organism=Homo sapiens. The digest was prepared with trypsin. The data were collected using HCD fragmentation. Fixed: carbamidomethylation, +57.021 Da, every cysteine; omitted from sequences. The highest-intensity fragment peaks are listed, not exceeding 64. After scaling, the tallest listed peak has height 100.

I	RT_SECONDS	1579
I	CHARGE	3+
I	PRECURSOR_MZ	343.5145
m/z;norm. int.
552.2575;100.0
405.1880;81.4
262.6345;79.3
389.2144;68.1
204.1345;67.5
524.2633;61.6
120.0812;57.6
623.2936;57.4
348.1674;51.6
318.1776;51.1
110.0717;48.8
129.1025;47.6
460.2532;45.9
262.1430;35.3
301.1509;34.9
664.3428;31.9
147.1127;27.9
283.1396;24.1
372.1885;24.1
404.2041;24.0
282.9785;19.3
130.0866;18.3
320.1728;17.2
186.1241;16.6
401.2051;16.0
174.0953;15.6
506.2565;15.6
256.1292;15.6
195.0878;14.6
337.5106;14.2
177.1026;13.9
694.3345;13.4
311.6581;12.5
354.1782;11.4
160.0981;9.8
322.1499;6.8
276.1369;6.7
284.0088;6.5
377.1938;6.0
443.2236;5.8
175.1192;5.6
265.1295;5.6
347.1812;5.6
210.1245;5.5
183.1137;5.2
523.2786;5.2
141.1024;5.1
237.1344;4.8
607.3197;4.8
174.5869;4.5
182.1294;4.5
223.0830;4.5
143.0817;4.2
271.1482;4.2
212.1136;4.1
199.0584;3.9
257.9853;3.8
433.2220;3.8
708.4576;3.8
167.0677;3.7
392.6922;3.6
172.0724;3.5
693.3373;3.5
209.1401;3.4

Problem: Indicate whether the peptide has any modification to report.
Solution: Negative.

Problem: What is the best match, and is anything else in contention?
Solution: QVHGFAANGK
Confidence in the match: confident
Next best: nothing close

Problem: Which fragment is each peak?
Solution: 147.1127 y1, 204.1345 y2, 318.1776 y3, 389.2144 y4, 460.2532 y5, 607.3197 y6, 664.3428 y7, 401.2051 y8++, 129.1025 y1-H2O, 130.0866 y1-NH3, 186.1241 y2-H2O, 301.1509 y3-NH3, 372.1885 y4-NH3, 443.2236 y5-NH3, 392.6922 y8-NH3++, 210.1245 b2-H2O, 347.1812 b3-H2O, 348.1674 b3-NH3, 174.0953 b3-H2O++, 174.5869 b3-NH3++, 404.2041 b4-H2O, 405.1880 b4-NH3, 552.2575 b5-NH3, 276.1369 b5-H2O++, 623.2936 b6-NH3, 311.6581 b6-H2O++, 694.3345 b7-NH3, 337.5106 p-H2O+++, 143.0817 internal AA, 172.0724 internal NG, 195.0878 internal HG, 209.1401 internal VH-CO, 237.1344 internal VH, 110.0717 immonium H, 120.0812 immonium F

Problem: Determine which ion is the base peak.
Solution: m/z 552.2575: b5-NH3, the first 5 residues (QVHGF), charge 1+ after loss of ammonia.

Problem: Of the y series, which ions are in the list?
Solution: y1, y2, y3, y4, y5, y6, y7 and y8.